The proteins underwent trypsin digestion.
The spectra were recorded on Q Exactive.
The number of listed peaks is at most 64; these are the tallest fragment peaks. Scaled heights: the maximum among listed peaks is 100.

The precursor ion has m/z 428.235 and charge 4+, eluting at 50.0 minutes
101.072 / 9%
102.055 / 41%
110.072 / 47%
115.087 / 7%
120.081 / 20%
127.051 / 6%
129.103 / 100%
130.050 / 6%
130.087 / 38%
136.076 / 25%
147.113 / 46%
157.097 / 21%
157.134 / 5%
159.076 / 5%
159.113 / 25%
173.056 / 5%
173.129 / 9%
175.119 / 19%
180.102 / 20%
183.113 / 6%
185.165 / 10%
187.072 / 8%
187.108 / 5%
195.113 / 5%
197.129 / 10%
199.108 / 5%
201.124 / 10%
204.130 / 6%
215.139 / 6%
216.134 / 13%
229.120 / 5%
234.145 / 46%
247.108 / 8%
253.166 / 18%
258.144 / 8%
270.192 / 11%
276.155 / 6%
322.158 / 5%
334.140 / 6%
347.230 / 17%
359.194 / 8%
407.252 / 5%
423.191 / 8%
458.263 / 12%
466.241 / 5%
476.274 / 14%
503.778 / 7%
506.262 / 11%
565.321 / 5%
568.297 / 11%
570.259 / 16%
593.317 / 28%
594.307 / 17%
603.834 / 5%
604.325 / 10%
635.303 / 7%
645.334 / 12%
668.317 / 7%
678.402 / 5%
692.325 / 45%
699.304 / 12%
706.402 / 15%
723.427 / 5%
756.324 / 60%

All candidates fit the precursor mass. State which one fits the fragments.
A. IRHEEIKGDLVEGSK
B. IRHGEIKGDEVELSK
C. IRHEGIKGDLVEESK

The answer is IRHGEIKGDEVELSK, option B. Matched fragment ions of the b and y series: 5 for A, 11 for B and 8 for C.

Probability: 0.99
Marked peaks: 129.103 [y1-H2O+], 110.072 [imm(H)], 147.113 [y1+], 234.145 [y2+], 102.055 [imm(E)], 130.087 [y1-NH3+], 593.317 [b5+], 253.166 [b2-NH3+], 347.230 [y3+], 706.402 [b6+], 476.274 [y4+], 216.134 [y2-H2O+], 458.263 [y4-H2O+], 270.192 [b2+], 568.297 [b10++], 503.778 [b9++], 204.130 [b3++], 678.402 [a6+], 565.321 [a5+], 407.252 [b3+]